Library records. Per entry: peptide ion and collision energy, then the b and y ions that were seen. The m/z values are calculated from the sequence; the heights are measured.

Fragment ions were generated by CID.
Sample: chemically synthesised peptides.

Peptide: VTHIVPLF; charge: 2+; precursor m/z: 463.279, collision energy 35
760.472: 100 <b7>;
725.434: 1 <y6>;
647.388: 3 <b6>;
550.335: 77 <b5>;
475.292: 4 <y4>;
451.266: 6 <b4>;
380.739: 20 <b7 2+>;
376.223: 74 <y3>;
363.221: 1 <y6 2+>;
324.197: 5 <b6 2+>;
279.170: 6 <y2>;
166.086: 44 <y1>

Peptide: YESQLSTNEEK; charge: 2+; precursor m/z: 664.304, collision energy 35
1181.496: 5 <b10>;
1164.538: 4 <y10>;
1052.453: 7 <b9>;
1035.495: 83 <y9>;
948.463: 15 <y8>;
923.411: 3 <b8>;
820.405: 91 <y7>;
809.368: 2 <b7>;
708.320: 33 <b6>;
707.321: 100 <y6>;
621.288: 32 <b5>;
620.289: 27 <y5>;
582.773: 7 <y10 2+>;
519.241: 10 <y4>;
518.251: 10 <y9 2+>;
508.204: 15 <b4>;
474.735: 3 <y8 2+>;
405.198: 3 <y3>;
380.145: 9 <b3>;
293.113: 36 <b2>;
276.155: 7 <y2>

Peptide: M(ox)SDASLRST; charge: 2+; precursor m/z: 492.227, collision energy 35
864.388: 12 <b8>;
836.411: 6 <y8>;
777.356: 21 <b7>;
749.379: 38 <y7>;
634.352: 43 <y6>;
621.255: 7 <b6>;
563.315: 48 <y5>;
508.171: 5 <b5>;
476.283: 31 <y4>;
432.698: 100 <b8 2+>;
421.139: 30 <b4>;
418.709: 28 <y8 2+>;
389.182: 13 <b7 2+>;
375.193: 3 <y7 2+>;
363.199: 27 <y3>;
350.102: 23 <b3>;
317.680: 2 <y6 2+>;
282.161: 1 <y5 2+>;
238.645: 2 <y4 2+>;
235.075: 27 <b2>;
207.098: 12 <y2>

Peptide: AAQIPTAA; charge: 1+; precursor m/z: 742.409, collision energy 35
653.362: 100 <b7>;
600.335: 6 <y6>;
582.325: 7 <b6>;
481.277: 3 <b5>;
472.277: 7 <y5>;
384.224: 19 <b4>;
359.193: 95 <y4>;
271.140: 9 <b3>

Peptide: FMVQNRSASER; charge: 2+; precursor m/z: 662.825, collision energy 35
1150.531: 100 <b10>;
1046.534: 3 <y9>;
1021.488: 12 <b9>;
947.465: 5 <y8>;
934.456: 20 <b8>;
863.419: 8 <b7>;
819.407: 5 <y7>;
776.387: 21 <b6>;
705.364: 5 <y6>;
620.286: 8 <b5>;
589.291: 14 <y10 2+>;
575.769: 6 <b10 2+>;
549.263: 56 <y5>;
523.771: 17 <y9 2+>;
511.248: 2 <b9 2+>;
506.243: 5 <b4>;
474.236: 9 <y8 2+>;
462.231: 15 <y4>;
410.207: 5 <y7 2+>;
391.194: 12 <y3>;
378.185: 9 <b3>;
353.186: 2 <y6 2+>;
304.162: 6 <y2>;
279.116: 35 <b2>

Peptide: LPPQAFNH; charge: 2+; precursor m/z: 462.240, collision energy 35
810.389: 2 <y7>;
768.404: 5 <b7>;
713.337: 94 <y6>;
654.361: 2 <b6>;
616.284: 2 <y5>;
507.293: 2 <b5>;
488.225: 4 <y4>;
436.255: 3 <b4>;
417.188: 3 <y3>;
405.698: 100 <y7 2+>;
357.172: 42 <y6 2+>;
270.120: 2 <y2>;
211.144: 25 <b2>;
156.077: 3 <y1>

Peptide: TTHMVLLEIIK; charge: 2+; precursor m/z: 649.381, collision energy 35
1151.649: 3 <b10>;
1095.659: 5 <y9>;
1038.565: 5 <b9>;
958.601: 23 <y8>;
925.481: 5 <b8>;
827.560: 25 <y7>;
796.439: 5 <b7>;
728.492: 14 <y6>;
683.354: 4 <b6>;
615.408: 7 <y5>;
598.857: 6 <y10 2+>;
570.270: 8 <b5>;
548.333: 100 <y9 2+>;
519.786: 1 <b9 2+>;
502.324: 6 <y4>;
471.202: 7 <b4>;
373.281: 3 <y3>;
340.162: 7 <b3>;
260.197: 2 <y2>

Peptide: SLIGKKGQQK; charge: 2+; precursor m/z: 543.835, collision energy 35
940.557: 11 <b9>;
886.547: 22 <y8>;
812.499: 10 <b8>;
773.463: 60 <y7>;
716.441: 10 <y6>;
684.440: 4 <b7>;
627.419: 14 <b6>;
588.346: 29 <y5>;
500.319: 13 <y9 2+>;
499.324: 6 <b5>;
470.782: 5 <b9 2+>;
460.251: 26 <y4>;
443.777: 100 <y8 2+>;
406.753: 1 <b8 2+>;
387.235: 19 <y7 2+>;
371.229: 5 <b4>;
358.724: 3 <y6 2+>;
342.724: 1 <b7 2+>;
314.207: 8 <b3>;
275.171: 3 <y2>;
201.123: 18 <b2>

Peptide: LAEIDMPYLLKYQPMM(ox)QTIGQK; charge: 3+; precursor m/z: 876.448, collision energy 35
1578.824: 4 <b13>;
1450.765: 3 <b12>;
1340.634: 2 <y11>;
1287.702: 2 <b11>;
1257.626: 6 <y21 2+>;
1241.115: 3 <b21 2+>;
1222.107: 20 <y20 2+>;
1177.570: 3 <y10>;
1159.607: 5 <b10>;
1157.586: 30 <y19 2+>;
1148.575: 4 <b19 2+>;
1101.044: 63 <y18 2+>;
1092.033: 1 <b18 2+>;
1049.512: 24 <y9>;
1046.523: 3 <b9>;
1043.530: 28 <y17 2+>;
1041.509: 2 <b17 2+>;
978.010: 100 <y16 2+>;
952.459: 16 <y8>;
933.439: 1 <b8>;
929.484: 3 <y15 2+>;
838.442: 6 <b14 2+>;
821.419: 3 <y7>;
791.410: 10 <y13 2+>;
789.915: 10 <b13 2+>;
770.375: 2 <b7>;
734.868: 9 <y12 2+>;
725.886: 5 <b12 2+>;
674.383: 4 <y6>;
673.323: 14 <b6>;
670.820: 2 <y11 2+>;
644.354: 1 <b11 2+>;
589.289: 2 <y10 2+>;
542.282: 6 <b5>;
525.260: 13 <y9 2+>;
427.255: 3 <b4>;
332.193: 1 <y3>;
314.171: 4 <b3>

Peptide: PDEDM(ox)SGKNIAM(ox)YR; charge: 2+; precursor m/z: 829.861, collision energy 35
1202.566: 13 <y10>;
1174.505: 7 <b11>;
1103.467: 13 <b10>;
1055.530: 13 <y9>;
968.498: 13 <y8>;
876.340: 20 <b8>;
783.382: 33 <y6>;
781.335: 13 <y13 2+>;
748.245: 13 <b7>;
723.821: 100 <y12 2+>;
669.339: 7 <y5>;
659.300: 33 <y11 2+>;
601.786: 20 <y10 2+>;
556.255: 20 <y4>;
485.218: 13 <y3>;
457.157: 13 <b4>

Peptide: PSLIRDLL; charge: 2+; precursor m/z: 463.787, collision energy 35
829.514: 49 <y7>;
795.472: 23 <b7>;
742.482: 49 <y6>;
682.388: 17 <b6>;
629.398: 36 <y5>;
567.361: 5 <b5>;
516.314: 19 <y4>;
415.261: 1 <y7 2+>;
411.260: 12 <b4>;
398.240: 100 <b7 2+>;
371.745: 3 <y6 2+>;
360.213: 3 <y3>;
341.698: 37 <b6 2+>;
315.203: 1 <y5 2+>;
298.176: 18 <b3>;
284.184: 3 <b5 2+>;
245.186: 10 <y2>;
185.092: 18 <b2>;
132.102: 3 <y1>

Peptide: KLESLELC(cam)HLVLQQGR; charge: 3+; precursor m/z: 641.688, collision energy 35
1223.668: 1 <y10>;
1110.561: 6 <b9>;
973.502: 13 <b8>;
950.553: 8 <y8>;
897.980: 100 <y15 2+>;
874.972: 1 <b15 2+>;
846.461: 4 <b14 2+>;
841.438: 70 <y14 2+>;
813.494: 31 <y7>;
782.432: 5 <b13 2+>;
776.917: 29 <y13 2+>;
733.401: 7 <y12 2+>;
718.403: 10 <b12 2+>;
700.410: 71 <y6>;
676.859: 8 <y11 2+>;
661.860: 22 <b11 2+>;
612.326: 53 <b10 2+>;
601.342: 44 <y5>;
571.345: 3 <b5>;
555.795: 46 <y9 2+>;
488.258: 16 <y4>;
475.780: 13 <y8 2+>;
371.229: 2 <b3>;
360.199: 5 <y3>;
242.186: 2 <b2>;
232.140: 1 <y2>